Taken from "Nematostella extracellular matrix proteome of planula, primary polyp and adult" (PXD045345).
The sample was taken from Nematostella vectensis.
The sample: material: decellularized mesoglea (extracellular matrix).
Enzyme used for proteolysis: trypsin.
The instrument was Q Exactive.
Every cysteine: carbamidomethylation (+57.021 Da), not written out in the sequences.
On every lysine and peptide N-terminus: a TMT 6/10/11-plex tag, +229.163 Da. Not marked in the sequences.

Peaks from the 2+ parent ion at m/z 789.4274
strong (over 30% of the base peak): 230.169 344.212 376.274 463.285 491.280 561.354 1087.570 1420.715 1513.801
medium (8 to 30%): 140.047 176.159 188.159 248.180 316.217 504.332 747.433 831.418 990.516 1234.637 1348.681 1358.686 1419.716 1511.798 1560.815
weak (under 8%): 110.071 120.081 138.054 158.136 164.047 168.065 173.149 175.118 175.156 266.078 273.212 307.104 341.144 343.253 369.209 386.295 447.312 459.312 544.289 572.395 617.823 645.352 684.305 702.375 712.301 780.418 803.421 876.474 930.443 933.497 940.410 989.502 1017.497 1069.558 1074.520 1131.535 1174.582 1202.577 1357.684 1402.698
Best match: NFPGGEWGGAK
Conf.: 0.99
Next best: none
Calculated monoisotopic mass: 1576.8404 Da
Bond coverage: 10 of 10
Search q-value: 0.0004
Assigned peaks: 120.08 -> Imm-F, 230.17 -> whole tag, 316.22 -> a1, 341.14 -> internal-PGGE, 344.21 -> b1, 376.27 -> y1, 447.31 -> y2, 463.29 -> a2, 491.28 -> b2, 504.33 -> y3, 544.29 -> y9^2+, 561.35 -> y4, 617.82 -> y10^2+, 645.35 -> b4, 702.38 -> b5, 747.43 -> y5, 780.42 -> precursor-H2O^2+, 803.42 -> a6, 831.42 -> b6, 876.47 -> y6, 933.50 -> y7, 989.50 -> a7, 990.52 -> y8, 1017.50 -> b7, 1069.56 -> y9-H2O, 1074.52 -> b8, 1087.57 -> y9, 1131.54 -> b9, 1174.58 -> a10, 1202.58 -> b10, 1234.64 -> y10